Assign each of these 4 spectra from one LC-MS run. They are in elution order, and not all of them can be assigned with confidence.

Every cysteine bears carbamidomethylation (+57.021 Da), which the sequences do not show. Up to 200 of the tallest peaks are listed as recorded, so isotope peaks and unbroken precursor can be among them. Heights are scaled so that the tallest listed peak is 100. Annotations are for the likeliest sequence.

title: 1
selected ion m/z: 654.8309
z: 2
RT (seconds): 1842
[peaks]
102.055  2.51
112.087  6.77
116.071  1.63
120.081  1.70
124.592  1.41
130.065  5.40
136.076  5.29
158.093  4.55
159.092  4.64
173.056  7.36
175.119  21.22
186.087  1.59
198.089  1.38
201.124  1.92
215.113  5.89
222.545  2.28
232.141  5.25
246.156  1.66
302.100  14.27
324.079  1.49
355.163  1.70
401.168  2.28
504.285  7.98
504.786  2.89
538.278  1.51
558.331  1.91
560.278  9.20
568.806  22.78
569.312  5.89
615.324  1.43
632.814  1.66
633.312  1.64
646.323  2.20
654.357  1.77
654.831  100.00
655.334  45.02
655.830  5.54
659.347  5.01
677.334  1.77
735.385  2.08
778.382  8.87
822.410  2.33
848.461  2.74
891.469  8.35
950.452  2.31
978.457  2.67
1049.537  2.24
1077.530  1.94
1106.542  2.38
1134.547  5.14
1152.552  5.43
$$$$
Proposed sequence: no confident match

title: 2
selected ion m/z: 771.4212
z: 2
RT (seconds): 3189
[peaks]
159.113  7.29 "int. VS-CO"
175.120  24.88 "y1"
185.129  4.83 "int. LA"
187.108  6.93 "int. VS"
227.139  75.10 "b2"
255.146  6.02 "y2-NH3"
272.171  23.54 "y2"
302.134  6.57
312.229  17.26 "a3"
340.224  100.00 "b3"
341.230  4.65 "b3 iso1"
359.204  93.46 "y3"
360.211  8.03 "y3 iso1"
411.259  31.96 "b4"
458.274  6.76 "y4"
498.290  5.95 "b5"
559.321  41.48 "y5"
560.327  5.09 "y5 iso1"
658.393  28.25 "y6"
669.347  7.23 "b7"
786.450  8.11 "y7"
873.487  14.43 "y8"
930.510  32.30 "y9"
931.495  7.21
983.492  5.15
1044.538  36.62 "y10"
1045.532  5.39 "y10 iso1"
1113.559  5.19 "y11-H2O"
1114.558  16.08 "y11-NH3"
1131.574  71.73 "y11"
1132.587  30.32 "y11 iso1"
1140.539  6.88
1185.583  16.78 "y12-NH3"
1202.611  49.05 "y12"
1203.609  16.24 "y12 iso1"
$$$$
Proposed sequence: (+27.99)-VVLASNGSQVTVSPR, fairly high, 90%
Explained intensity: 97%
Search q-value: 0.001

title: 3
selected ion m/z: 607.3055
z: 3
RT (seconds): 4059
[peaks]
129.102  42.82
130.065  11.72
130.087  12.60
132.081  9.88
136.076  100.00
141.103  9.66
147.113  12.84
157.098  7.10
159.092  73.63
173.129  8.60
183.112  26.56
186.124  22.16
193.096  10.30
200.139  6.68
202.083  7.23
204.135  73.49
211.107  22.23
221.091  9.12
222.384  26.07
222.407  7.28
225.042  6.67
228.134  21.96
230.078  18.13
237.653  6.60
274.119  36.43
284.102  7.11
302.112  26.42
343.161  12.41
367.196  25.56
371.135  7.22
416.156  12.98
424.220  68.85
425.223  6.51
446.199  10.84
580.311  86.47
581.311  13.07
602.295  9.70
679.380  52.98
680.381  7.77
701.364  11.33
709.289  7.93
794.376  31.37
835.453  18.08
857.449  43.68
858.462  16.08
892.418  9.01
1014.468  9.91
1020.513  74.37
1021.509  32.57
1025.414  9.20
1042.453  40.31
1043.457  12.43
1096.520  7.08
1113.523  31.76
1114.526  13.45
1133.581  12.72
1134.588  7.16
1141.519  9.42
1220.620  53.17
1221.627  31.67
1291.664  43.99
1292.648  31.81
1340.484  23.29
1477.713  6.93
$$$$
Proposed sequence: unidentified

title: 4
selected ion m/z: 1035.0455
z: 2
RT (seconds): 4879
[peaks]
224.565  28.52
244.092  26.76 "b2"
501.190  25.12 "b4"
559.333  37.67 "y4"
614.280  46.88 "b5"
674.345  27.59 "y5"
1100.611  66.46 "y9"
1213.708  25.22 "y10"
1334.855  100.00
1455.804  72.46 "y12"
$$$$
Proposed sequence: T(+27.99)NEQIELLEALLDQQKR, very low, 20%; (+27.99)-TNEQIELLEALLDQQKR, very low, 20%
The fragments leave the site open.

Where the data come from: Proteolytic enzyme: trypsin. Precursor fragmentation: HCD.